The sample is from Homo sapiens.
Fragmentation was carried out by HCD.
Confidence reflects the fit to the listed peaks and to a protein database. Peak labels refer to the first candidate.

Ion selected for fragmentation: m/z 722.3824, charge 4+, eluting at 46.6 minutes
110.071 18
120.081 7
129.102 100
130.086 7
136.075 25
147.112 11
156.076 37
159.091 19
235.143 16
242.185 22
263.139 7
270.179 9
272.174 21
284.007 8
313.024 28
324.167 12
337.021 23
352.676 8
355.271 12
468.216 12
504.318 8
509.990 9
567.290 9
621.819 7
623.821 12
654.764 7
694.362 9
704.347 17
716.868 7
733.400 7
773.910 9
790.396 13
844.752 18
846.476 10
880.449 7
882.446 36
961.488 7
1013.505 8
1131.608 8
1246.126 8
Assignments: 156.076 y1 | 882.446 y23³⁺ | 136.075 imm. Y | 242.185 b2 | 159.091 imm. W | 110.071 imm. H | 844.752 y22³⁺ | 704.347 y7 | 790.396 y21³⁺ | 468.216 y5 | 623.821 y11²⁺ | 324.167 y3 | 355.271 b3 | 567.290 y6 | 352.676 y7²⁺ | 1013.505 y18²⁺ | 961.488 y9 | 880.449 y16²⁺ | 621.819 b10²⁺ | 716.868 y13²⁺
Proposed peptide: IKIYTLEEHDVLSVWVEKHVGSPAH
ID confidence: secure, 99%
Molecular formula: C133H204N34O38; Calculated mass: 2885.5076 Da; Precursor error: -2.5 ppm; Matched intensity: 50%; Source protein: Acetyl-coenzyme A thioesterase (ACOT12, Q8WYK0); Species: Homo sapiens; Residues the ladder does not order: I1-K2, T5-E7, E8-H9, V11-L12, S13-V14, W15-V16, E17-K18, G21-S22, P23-A24